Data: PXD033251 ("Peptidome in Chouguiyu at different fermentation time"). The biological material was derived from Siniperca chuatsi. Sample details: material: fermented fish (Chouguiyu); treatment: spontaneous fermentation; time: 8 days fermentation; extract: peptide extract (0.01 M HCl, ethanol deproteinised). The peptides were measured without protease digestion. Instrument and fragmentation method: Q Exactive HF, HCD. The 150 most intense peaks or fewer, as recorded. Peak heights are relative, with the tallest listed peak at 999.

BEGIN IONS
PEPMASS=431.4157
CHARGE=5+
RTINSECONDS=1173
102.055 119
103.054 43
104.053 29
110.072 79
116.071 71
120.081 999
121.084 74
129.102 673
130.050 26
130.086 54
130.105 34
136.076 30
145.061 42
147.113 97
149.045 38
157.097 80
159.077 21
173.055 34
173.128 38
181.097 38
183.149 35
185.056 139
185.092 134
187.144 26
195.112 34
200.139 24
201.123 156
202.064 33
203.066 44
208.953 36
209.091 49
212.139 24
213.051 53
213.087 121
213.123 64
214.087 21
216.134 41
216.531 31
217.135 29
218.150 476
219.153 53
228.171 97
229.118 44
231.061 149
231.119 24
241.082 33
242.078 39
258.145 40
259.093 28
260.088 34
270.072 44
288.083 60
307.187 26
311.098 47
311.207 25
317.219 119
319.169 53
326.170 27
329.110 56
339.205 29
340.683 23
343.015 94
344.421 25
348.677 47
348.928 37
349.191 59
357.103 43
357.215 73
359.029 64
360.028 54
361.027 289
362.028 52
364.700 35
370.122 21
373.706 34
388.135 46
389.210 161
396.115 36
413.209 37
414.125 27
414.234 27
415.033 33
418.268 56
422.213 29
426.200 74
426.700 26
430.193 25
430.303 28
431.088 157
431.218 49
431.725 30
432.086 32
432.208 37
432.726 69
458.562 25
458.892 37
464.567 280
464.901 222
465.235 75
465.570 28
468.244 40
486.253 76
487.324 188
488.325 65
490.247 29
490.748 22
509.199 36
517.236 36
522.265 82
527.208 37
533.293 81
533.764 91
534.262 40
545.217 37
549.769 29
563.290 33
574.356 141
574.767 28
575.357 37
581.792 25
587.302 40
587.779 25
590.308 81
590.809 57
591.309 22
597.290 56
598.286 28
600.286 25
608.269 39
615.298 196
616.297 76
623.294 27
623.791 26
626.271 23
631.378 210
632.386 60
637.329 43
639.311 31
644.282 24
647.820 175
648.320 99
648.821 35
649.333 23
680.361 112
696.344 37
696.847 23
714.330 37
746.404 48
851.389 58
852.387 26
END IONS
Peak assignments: y_1 = 147.11 | y_2 = 218.15 | y_3 = 349.19 | y_5 = 600.29 | y_6 = 714.33 | y_7 = 851.39 | y_7++ = 426.20 | y_8++ = 490.25 | y_9++ = 533.76 | y_10++ = 590.31 | y_11++ = 647.82 | y_12++ = 696.34 | y_12+++ = 464.57 | b_2 = 228.17 | b_3 = 357.22 | b_4 = 486.25 | b_5 = 615.30 | b_10++ = 587.78 | y_1-H2O = 129.10 | y_1-NH3 = 130.09 | y_2-H2O = 200.14 | y_2-NH3 = 201.12 | y_10-NH3++ = 581.79 | y_11-NH3++ = 639.31 | b_3-H2O = 339.21 | b_4-H2O = 468.24 | b_5-H2O = 597.29 | a_5 = 587.30 | int(PDL) = 326.17 | int(EEE-H2O) = 370.12 | int(EEE) = 388.14 | imm. E = 102.06 | imm. M = 104.05 | imm. H = 110.07 | imm. F = 120.08 | imm. F M+1 = 121.08 | y_1-H2O M+1 = 130.11 | y_2 M+1 = 219.15 | y_7++ M+1 = 426.70 | y_12+++ M+1 = 464.90 | y_12+++ M+2 = 465.24 | y_12+++ M+3 = 465.57 | y_8++ M+1 = 490.75 | y_9++ M+1 = 534.26 | y_10++ M+1 = 590.81 | y_10++ M+2 = 591.31 | b_5 M+1 = 616.30 | y_11++ M+1 = 648.32 | y_11++ M+2 = 648.82 | y_12++ M+1 = 696.85 | y_7 M+1 = 852.39
Ranked matches:
#1 KVEEEFPDLSKHNNHMAK - 0.99
PTMs: none | Calculated mass: 2152.0371 Da | Explained intensity: 50% | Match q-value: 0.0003 | Measured neutral mass: 2152.042 Da